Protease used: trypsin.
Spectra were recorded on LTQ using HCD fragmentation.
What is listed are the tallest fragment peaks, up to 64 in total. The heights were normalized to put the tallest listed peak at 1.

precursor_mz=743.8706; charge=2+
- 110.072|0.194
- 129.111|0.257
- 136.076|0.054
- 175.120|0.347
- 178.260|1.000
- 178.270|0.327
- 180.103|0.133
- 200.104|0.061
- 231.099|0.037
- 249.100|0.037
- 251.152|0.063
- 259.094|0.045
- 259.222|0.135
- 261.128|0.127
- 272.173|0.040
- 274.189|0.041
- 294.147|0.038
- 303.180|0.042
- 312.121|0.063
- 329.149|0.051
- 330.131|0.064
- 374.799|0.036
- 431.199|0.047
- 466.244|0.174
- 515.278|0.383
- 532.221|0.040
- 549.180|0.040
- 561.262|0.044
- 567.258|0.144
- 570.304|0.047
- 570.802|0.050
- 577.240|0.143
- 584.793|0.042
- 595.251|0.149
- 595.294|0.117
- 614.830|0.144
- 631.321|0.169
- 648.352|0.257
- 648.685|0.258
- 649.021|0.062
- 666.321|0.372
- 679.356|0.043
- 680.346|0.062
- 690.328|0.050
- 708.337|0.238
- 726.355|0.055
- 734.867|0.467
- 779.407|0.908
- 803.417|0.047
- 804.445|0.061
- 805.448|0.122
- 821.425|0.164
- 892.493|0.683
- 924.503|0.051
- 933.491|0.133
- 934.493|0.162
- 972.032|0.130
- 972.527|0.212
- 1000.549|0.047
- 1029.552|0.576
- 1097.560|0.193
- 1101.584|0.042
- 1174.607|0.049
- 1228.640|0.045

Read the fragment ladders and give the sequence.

Precursor: m/z 743.8706; charge: 2+; neutral mass: 1485.727 Da.

y ions: C-terminus first, starting mass water plus a proton (19.018):
y1 175.120: +156.102 = R
y2 303.180: +128.060 = Q
y3 466.244: +163.064 = Y
y4 595.294: +129.050 = E
y5 666.321: +71.027 = A
y6 779.407: +113.086 = L/I
y7 892.493: +113.086 = L/I
y8 1029.552: +137.059 = H
y10 1228.640: +199.088 = a gap, perhaps A + Q
Last y -> MH+ (whole peptide): 258.09 = maybe E + E

b ions read from the N-terminal end; the starting point is a proton (1.007):
b2 259.094: +258.087 = maybe E + E
b3 330.131: +71.037 = A
b5 595.251: +265.120 = a gap, perhaps H + Q
b6 708.337: +113.086 = L/I
b7 821.425: +113.088 = L/I

The complement of y 1029.552 lies 128.06 from b 330.131: Q

The steps fix [gap 258.087]AQHLLAEYQR, where a mass stands for residues that they leave open. Leu and Ile weigh the same, so both are written L.

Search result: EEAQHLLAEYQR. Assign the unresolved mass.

258.087 Da is EE, whose residues add up to 258.085.
Whole peptide: calculated 1485.721 Da, measured 1485.727.

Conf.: high, 99%
Interpreted peaks: {"779.407": "y6", "892.493": "y7", "1029.552": "y8", "734.867": "p-18^2", "515.278": "y8^2", "666.321": "y5", "175.120": "y1", "708.337": "b6", "110.072": "imm. H", "466.244": "y3", "821.425": "b7", "595.251": "b5", "614.830": "y10^2", "567.258": "a5", "577.240": "b5-18", "595.294": "y4", "330.131": "b3", "312.121": "b3-18", "251.152": "HL internal", "200.104": "AQ internal", "136.076": "imm. Y", "329.149": "EAQ internal", "570.802": "y9-17^2", "690.328": "b6-18", "803.417": "b7-18", "570.304": "y9-18^2", "259.094": "b2", "1228.640": "y10", "679.356": "y11^2", "303.180": "y2", "231.099": "a2"}